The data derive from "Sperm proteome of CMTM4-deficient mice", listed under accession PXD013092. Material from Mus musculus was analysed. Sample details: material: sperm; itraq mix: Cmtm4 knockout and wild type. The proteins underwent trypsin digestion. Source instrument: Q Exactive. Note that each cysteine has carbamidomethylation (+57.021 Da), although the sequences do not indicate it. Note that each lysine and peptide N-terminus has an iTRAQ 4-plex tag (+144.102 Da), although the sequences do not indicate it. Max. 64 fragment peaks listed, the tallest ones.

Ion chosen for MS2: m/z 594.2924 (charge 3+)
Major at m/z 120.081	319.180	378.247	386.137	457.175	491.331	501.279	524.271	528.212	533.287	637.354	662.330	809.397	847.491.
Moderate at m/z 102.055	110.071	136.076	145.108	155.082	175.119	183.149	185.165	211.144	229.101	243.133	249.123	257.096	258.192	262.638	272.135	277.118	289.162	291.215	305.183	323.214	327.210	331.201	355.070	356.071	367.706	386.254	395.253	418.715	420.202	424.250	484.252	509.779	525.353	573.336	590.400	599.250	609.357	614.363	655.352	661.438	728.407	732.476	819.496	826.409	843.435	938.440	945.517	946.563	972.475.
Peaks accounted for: 175.119 [y1], 289.162 [y2], 420.202 [y3], 533.287 [y4], 662.330 [y5], 809.397 [y6], 938.440 [y7], 258.192 [b1], 386.254 [b2], 501.279 [b3], 614.363 [b4], 728.407 [b5], 843.435 [b6], 972.475 [b7], 272.135 [y2-17], 484.252 [b3-17], 826.409 [b6-17], 102.055 [immonium E], 120.081 [immonium F], 145.108 [intact tag]
Proposed sequence: LQDLNDEFELMNR (confidence 0.99)
Molecular formula: C73[13C]3H121N20[15N]O26S
Explained intensity: 34%
Backbone bonds with an ion: 12 of 12
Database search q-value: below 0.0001
From protein: Dynein axonemal heavy chain 3 (Dnah3, Q8BW94)
Location: 2903-2915
Organism: Mus musculus